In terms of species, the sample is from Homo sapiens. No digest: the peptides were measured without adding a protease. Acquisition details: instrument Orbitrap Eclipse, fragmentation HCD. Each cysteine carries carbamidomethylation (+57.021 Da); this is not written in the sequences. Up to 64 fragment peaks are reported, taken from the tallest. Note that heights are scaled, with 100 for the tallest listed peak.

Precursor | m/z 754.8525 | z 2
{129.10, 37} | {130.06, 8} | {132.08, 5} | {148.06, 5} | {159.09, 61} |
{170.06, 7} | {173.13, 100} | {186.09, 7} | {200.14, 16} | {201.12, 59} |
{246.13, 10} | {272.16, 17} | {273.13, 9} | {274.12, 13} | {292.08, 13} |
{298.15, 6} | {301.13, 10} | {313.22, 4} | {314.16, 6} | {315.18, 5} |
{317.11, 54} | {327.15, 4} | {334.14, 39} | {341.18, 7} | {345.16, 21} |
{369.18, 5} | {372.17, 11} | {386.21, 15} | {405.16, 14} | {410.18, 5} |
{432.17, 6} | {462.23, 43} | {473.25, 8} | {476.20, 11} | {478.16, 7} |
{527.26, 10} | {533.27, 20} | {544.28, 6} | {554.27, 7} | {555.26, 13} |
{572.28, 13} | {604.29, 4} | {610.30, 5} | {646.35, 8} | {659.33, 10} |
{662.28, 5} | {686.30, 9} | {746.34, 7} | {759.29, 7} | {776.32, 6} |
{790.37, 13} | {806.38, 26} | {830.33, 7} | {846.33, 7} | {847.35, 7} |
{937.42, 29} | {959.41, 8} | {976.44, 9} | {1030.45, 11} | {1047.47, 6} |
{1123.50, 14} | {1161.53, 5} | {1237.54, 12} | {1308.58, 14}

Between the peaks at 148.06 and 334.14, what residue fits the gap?
With a residue mass of 186.08, tryptophan (W) matches the gap of 186.08.

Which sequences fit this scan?
1) SLANWMCLAKWE [99%]

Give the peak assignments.
148.06 [y1+]; 334.14 [y2+]; 462.23 [y3+]; 533.27 [y4+]; 646.35 [y5+]; 806.38 [y6+]; 937.42 [y7+]; 1123.50 [y8+]; 1237.54 [y9+]; 1308.58 [y10+]; 201.12 [b2+]; 272.16 [b3+]; 386.21 [b4+]; 572.28 [b5+]; 976.44 [b8+]; 1047.47 [b9+]; 369.18 [b4-NH3+]; 554.27 [b5-H2O+]; 555.26 [b5-NH3+]; 686.30 [b6-NH3+]; 846.33 [b7-NH3+]; 959.41 [b8-NH3+]; 1030.45 [b9-NH3+]; 173.13 [a2+]; 544.28 [a5+]; 746.34 [precursor-NH3++]; 186.09 [internal AN]; 200.14 [internal AK]; 246.13 [internal CL-CO]; 273.13 [internal NW-CO]; 274.12 [internal CL]; 292.08 [internal MC]; 301.13 [internal NW]; 313.22 [internal LAK]; 315.18 [internal KW]; 345.16 [internal CLA]; 372.17 [internal ANW]; 405.16 [internal MCL]; 432.17 [internal NWM]; 473.25 [internal CLAK]; 476.20 [internal MCLA]; 159.09 [imm. W]